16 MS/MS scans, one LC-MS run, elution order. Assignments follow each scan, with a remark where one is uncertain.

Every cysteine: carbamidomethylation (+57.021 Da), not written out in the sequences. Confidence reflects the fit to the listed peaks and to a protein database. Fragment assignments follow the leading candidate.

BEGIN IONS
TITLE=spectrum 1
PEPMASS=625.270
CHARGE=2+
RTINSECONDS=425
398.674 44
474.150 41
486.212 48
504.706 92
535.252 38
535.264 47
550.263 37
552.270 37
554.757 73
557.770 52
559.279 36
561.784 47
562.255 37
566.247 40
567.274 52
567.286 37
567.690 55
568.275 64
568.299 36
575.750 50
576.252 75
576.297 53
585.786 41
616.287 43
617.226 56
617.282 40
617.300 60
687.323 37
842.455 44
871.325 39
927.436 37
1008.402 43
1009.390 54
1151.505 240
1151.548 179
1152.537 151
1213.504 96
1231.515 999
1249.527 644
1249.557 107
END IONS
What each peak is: 617.300: y6, 871.325: y8, 1008.402: y9, 504.706: y9 2+, 535.264: b5-H3PO4, 1249.527: parent
Matches:
1. QLHSS(ph)PGNSSR	uncertain, 50%
2. QLHS(ph)SPGNSSR	uncertain, 40%

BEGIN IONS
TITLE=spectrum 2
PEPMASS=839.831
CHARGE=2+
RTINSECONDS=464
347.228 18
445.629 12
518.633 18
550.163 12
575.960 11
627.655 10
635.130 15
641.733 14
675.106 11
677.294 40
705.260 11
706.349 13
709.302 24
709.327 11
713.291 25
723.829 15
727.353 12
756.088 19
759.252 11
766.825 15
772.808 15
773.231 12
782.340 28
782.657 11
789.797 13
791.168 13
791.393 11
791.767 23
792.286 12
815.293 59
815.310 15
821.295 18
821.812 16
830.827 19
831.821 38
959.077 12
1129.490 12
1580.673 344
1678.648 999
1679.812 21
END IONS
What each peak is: 347.228: y3, 1129.490: y11, 677.294: y13 2+, 550.163: b5, 830.827: parent-H2O 2+, 1678.648: parent
Matches:
1. ASS(ph)HSSQTQGGGS(ph)VTK	outside chance, 15%
2. AS(ph)SHSSQTQGGGS(ph)VTK	outside chance, 10%
3. ASS(ph)HSSQT(ph)QGGGSVTK	outside chance, 10%
4. AS(ph)SHSSQT(ph)QGGGSVTK	outside chance, 5%

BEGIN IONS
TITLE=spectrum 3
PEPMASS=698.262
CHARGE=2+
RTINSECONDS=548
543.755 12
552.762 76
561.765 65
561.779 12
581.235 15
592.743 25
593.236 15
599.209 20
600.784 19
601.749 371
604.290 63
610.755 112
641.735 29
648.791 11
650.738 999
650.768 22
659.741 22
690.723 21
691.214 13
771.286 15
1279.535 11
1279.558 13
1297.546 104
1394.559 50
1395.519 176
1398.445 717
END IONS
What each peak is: 1395.519: parent
Matches:
1. S(ph)RSGSSPEVDS(ph)K	outside chance, 20%
2. SRSGSS(ph)PEVDS(ph)K	outside chance, 15%
3. SRSGS(ph)SPEVDS(ph)K	outside chance, 5%
4. SRS(ph)GSSPEVDS(ph)K	outside chance, 5%

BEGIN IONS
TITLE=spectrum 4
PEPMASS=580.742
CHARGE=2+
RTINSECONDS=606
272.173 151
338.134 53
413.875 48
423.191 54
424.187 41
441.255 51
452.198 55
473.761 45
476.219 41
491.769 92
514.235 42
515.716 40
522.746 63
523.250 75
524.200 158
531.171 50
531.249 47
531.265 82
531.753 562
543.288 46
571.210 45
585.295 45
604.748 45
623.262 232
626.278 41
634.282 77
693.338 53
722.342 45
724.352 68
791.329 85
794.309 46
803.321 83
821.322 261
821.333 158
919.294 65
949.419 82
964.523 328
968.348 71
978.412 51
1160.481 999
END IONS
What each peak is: 272.173: y2, 623.262: y5, 919.294: y7, 524.200: y8 2+, 821.322: y7-H3PO4, 949.419: y8-H3PO4, 791.329: b7-H3PO4, 968.348: b8-H2O, 531.753: parent-H3PO4 2+, 1160.481: parent
Matches:
1. IKS(ph)EPSS(ph)PR	probable, 85%
2. IKS(ph)EPS(ph)SPR	outside chance, 5%
3. IKSEPS(ph)S(ph)PR	outside chance, 5%

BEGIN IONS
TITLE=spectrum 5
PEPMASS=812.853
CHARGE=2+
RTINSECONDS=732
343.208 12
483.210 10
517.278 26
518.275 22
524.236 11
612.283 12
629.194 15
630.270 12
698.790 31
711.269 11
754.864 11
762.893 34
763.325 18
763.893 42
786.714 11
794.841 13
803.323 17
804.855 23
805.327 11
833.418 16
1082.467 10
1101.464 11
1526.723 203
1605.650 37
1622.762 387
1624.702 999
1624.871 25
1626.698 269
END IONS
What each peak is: 517.278: y5, 833.418: y8, 1101.464: y10, 630.270: y12 2+, 1624.702: parent
Matches:
1. HEVSAS(ph)TQSTPASSR	uncertain, 45%
2. HEVSAST(ph)QSTPASSR	outside chance, 20%
3. HEVSASTQST(ph)PASSR	outside chance, 10%
4. HEVS(ph)ASTQSTPASSR	outside chance, 5%

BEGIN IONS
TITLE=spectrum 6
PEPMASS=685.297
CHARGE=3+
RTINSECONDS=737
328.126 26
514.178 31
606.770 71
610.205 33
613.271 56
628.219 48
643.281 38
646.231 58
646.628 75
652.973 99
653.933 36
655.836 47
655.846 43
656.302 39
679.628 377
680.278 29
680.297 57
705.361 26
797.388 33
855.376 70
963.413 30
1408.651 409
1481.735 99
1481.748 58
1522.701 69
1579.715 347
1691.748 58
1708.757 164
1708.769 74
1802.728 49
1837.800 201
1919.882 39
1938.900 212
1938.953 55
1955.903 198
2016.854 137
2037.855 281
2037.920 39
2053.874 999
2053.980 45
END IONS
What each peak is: 606.770: y10 2+, 656.302: y11 2+, 1408.651: y12, 1522.701: y13, 1579.715: y14, 1708.757: y15, 1837.800: y16, 613.271: y16 3+, 646.231: b6, 655.836: y12-H3PO4 2+, 1481.735: y14-H3PO4, 514.178: b5-H2O, 628.219: b6-H2O, 679.628: parent-NH3 3+, 2053.874: parent
Matches:
1. ESEEGNPVRGSEEDS(ph)PKK	favoured, 80%
2. ESEEGNPVRGS(ph)EEDSPKK	outside chance, 5%

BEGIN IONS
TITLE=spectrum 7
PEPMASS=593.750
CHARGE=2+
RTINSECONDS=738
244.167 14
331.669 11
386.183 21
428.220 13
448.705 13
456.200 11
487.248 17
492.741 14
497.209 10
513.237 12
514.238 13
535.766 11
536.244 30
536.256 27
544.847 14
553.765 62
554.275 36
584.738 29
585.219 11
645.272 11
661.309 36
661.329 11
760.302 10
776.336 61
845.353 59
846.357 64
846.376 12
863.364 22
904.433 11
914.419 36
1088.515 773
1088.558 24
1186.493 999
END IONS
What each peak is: 244.167: y2, 386.183: b3, 514.238: b4, 661.309: b5, 776.336: b6, 428.220: y4-H3PO4, 497.209: b4-NH3, 845.353: b7-H3PO4, 1186.493: parent
Matches:
1. RDNQFDS(ph)PK	probable, 90%

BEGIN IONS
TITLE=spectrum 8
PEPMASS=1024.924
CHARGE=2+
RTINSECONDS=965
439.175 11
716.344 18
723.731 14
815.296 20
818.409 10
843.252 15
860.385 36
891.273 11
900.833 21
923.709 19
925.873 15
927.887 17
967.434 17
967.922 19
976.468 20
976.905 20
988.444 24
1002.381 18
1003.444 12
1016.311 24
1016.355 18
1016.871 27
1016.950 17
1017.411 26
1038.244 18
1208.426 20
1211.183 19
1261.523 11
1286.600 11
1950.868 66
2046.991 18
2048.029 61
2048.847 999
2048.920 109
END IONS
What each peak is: 860.385: y10, 988.444: y11, 927.887: y19 2+, 2048.847: parent
Matches:
1. GHNSSNS(ph)PSLQAGGAEGAGDR	outside chance, 30%
2. GHNSSNSPS(ph)LQAGGAEGAGDR	outside chance, 15%
3. GHNSS(ph)NSPSLQAGGAEGAGDR	outside chance, 10%
4. GHNS(ph)SNSPSLQAGGAEGAGDR	outside chance, 10%

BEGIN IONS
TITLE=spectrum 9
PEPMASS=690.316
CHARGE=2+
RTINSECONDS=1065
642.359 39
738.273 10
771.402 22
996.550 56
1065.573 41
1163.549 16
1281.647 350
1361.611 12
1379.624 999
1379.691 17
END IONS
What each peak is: 642.359: y5, 771.402: y6, 996.550: y8, 1163.549: y9, 738.273: b6, 1065.573: y9-H3PO4, 1379.624: parent
Matches:
1. SES(ph)PKEPEQLR	probable, 85%

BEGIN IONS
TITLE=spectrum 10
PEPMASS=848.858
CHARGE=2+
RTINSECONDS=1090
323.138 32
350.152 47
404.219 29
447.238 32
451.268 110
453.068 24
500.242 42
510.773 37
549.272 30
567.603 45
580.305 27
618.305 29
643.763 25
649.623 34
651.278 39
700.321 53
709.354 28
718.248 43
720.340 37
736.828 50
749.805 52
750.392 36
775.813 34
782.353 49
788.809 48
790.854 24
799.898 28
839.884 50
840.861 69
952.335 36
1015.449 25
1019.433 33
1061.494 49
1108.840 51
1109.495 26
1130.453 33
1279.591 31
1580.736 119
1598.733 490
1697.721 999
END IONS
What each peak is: 404.219: y3, 451.268: b4, 580.305: b5, 709.354: b6, 775.813: b14 2+, 1019.433: y10-H3PO4
Matches:
1. LSLHEEEGS(ph)SGSEQK	outside chance, 30%
2. LSLHEEEGSSGS(ph)EQK	outside chance, 30%
3. LSLHEEEGSS(ph)GSEQK	outside chance, 30%

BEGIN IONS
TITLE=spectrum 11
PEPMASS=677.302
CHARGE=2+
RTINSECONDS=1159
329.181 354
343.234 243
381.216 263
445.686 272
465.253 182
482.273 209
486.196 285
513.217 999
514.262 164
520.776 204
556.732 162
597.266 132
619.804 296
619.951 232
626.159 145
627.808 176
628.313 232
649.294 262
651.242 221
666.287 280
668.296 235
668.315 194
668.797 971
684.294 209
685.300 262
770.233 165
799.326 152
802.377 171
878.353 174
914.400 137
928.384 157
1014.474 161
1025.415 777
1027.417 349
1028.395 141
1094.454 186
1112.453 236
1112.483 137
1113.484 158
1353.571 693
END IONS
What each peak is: 343.234: y3, 597.266: y5, 684.294: y6, 799.326: y7, 928.384: y8, 1025.415: y9, 513.217: y9 2+, 1112.453: y10, 556.732: y10 2+, 329.181: b3, 666.287: y6-H2O, 1014.474: y10-H3PO4, 1094.454: y10-H2O, 628.313: parent-H3PO4 2+, 668.296: parent-H2O 2+, 668.797: parent-NH3 2+
Matches:
1. QLSPEDSSS(ph)PVK	probable, 85%
2. QLSPEDSS(ph)SPVK	outside chance, 10%

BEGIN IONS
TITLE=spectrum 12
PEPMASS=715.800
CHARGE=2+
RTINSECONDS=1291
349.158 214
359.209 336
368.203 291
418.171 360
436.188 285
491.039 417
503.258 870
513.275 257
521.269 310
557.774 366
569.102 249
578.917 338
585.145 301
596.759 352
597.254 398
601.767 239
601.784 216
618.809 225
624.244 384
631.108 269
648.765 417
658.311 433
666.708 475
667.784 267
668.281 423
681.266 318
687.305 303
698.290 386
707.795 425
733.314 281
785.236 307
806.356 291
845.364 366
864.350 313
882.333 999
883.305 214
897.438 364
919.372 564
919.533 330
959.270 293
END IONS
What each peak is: 513.275: y5, 882.333: y8, 436.188: b4, 897.438: y9-H3PO4, 596.759: y11-H2O 2+, 597.254: y11-NH3 2+, 418.171: b4-H2O, 733.314: b7-H2O
Matches:
1. GYQSLSDS(ph)PPGSR	favoured, 70%
2. GYQSLS(ph)DSPPGSR	outside chance, 20%

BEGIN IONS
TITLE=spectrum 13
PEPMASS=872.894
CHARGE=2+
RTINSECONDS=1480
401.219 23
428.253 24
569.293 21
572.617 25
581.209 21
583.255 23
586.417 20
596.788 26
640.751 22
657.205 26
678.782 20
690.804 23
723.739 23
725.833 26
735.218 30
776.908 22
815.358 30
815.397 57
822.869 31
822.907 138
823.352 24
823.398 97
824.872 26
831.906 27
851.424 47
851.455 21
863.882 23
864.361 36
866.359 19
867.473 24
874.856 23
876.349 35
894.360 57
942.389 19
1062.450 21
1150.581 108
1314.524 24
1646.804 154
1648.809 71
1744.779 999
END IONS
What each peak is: 894.360: y7, 1062.450: y9, 569.293: b6, 851.424: b9, 876.349: y7-H2O, 815.358: y15-H2O 2+, 863.882: parent-H2O 2+, 1744.779: parent
Matches:
1. PGLVDSNPAPPES(ph)QEK	uncertain, 60%

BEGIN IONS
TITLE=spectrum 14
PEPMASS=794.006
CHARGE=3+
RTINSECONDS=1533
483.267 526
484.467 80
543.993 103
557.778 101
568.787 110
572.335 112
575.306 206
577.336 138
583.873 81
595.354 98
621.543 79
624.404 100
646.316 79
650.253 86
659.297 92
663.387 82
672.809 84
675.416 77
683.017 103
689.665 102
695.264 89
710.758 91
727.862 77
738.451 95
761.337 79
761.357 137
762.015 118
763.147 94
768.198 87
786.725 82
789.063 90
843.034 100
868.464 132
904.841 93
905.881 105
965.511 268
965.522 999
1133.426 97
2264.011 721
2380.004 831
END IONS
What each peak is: 868.464: y9, 965.511: y10, 483.267: y10 2+, 575.306: y12 2+, 904.841: b16 2+, 1133.426: b10-H3PO4, 761.337: parent-H3PO4 3+, 2380.004: parent
Matches:
1. EHYPVSS(ph)PSS(ph)PSPPAQPGGVSR	outside chance, 15%
2. EHYPVS(ph)S(ph)PSSPSPPAQPGGVSR	outside chance, 10%
3. EHY(ph)PVSS(ph)PSSPSPPAQPGGVSR	outside chance, 10%
4. EHYPVS(ph)SPSS(ph)PSPPAQPGGVSR	outside chance, 5%

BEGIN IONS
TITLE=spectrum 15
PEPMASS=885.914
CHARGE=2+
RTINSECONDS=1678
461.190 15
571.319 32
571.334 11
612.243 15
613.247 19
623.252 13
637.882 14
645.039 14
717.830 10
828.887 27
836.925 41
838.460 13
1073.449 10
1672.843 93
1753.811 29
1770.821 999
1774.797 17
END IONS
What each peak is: 571.319: y5, 828.887: y14 2+, 612.243: b5, 836.925: parent-H3PO4 2+, 1770.821: parent
Matches:
1. NYGYNPS(ph)PVKPEGLR	uncertain, 55%

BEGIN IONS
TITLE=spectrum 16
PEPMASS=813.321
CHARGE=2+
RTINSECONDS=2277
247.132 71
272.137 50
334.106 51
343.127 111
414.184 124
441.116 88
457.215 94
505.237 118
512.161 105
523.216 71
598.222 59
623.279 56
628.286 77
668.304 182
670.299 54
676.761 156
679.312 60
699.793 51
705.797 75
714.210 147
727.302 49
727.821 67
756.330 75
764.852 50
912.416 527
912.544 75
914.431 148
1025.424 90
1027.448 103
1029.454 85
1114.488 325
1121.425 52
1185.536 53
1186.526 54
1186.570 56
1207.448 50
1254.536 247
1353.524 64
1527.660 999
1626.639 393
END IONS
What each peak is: 505.237: y4, 668.304: y5, 912.416: y7, 1027.448: y8, 1114.488: y9, 1185.536: y10, 676.761: y11 2+, 441.116: b3, 512.161: b4, 714.210: b6, 272.137: y2-H2O, 1254.536: y11-H3PO4, 414.184: b4-H3PO4, 1353.524: b12-H3PO4, 523.216: int DPFY, 623.279: int PFYTN
Matches:
1. SWS(ph)ASDPFYTNDR	probable, 95%

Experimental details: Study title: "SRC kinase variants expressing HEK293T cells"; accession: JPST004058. Sample organism: Homo sapiens. The sample: strain: HEK293T; material: cell lysate; extract: TiO2 phosphopeptide enrichment; genotype: GFP only (control). The sample was digested using trypsin.